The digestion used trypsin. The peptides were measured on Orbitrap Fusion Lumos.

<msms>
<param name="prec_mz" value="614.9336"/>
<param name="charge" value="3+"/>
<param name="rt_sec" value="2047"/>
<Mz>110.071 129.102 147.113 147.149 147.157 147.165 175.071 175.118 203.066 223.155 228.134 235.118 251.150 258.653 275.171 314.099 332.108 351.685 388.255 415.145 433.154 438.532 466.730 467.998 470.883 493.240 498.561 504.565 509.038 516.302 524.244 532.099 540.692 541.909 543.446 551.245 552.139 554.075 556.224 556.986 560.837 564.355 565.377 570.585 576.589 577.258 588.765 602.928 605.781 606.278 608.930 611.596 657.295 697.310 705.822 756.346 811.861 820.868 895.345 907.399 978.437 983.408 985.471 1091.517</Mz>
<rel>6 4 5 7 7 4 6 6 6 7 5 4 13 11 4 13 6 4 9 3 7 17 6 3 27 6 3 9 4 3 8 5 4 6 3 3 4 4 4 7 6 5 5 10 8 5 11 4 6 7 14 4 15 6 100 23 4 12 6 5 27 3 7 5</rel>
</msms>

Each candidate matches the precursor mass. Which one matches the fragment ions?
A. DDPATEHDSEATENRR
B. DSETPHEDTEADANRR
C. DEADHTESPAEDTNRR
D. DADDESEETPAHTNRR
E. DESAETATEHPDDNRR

Chosen: B (DSETPHEDTEADANRR). Matched b and y ions: 1 for A, 14 for B, 1 for C, 1 for D and 4 for E.

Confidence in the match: very strong
Identified fragments:
705.82 → y12++
756.35 → y13++
657.30 → y11++
608.93 → parent-H2O+++
314.10 → b3-H2O
820.87 → y14++
258.65 → y4++
588.77 → y10++
504.57 → y13+++
576.59 → y15+++
524.24 → y9++
433.15 → b4
203.07 → b2
175.07 → a2
110.07 → immonium H
697.31 → y12-NH3++
332.11 → b3
466.73 → y8++
175.12 → y1
235.12 → int(PH)
351.69 → y6++
811.86 → y14-H2O++
516.30 → y4
415.15 → b4-H2O